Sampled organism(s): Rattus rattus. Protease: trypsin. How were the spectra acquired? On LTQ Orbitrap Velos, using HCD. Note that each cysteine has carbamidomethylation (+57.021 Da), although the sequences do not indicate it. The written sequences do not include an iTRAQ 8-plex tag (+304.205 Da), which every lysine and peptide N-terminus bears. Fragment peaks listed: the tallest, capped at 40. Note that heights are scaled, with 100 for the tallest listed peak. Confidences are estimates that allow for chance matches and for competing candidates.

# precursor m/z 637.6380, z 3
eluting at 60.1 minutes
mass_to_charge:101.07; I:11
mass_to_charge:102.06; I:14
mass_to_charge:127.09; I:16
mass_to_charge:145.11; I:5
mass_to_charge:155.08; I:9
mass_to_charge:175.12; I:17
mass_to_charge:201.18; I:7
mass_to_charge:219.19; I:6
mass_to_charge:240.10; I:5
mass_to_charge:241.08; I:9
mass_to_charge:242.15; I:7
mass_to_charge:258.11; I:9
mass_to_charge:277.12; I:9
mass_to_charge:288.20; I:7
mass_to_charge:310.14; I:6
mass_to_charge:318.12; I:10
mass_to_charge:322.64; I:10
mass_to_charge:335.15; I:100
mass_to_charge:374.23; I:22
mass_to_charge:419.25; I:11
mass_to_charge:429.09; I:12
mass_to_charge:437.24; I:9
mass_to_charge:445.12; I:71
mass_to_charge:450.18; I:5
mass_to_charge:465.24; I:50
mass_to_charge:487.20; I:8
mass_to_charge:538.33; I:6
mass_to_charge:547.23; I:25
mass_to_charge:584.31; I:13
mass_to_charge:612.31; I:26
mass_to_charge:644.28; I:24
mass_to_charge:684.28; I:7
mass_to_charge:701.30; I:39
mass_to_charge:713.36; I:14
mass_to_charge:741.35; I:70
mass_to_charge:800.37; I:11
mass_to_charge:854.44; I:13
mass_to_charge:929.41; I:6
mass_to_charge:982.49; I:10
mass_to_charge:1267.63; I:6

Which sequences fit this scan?
CFELQEVGPPDCR (0.99)

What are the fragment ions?
101.07 → imm Q
102.06 → imm E
127.09 → int GP-CO
155.08 → int GP
175.12 → y(1)
240.10 → int QE-H2O
242.15 → int LQ
258.11 → int QE
277.12 → int FE
310.14 → int PPD
318.12 → y(2)-NH3
322.64 → y(5)++
335.15 → y(2)
437.24 → a(1)
450.18 → y(3)
465.24 → b(1)
547.23 → y(4)
584.31 → a(2)
612.31 → b(2)
644.28 → y(5)
684.28 → y(6)-NH3
701.30 → y(6)
713.36 → a(3)
741.35 → b(3)
800.37 → y(7)
854.44 → b(4)
929.41 → y(8)
982.49 → b(5)
1267.63 → b(8)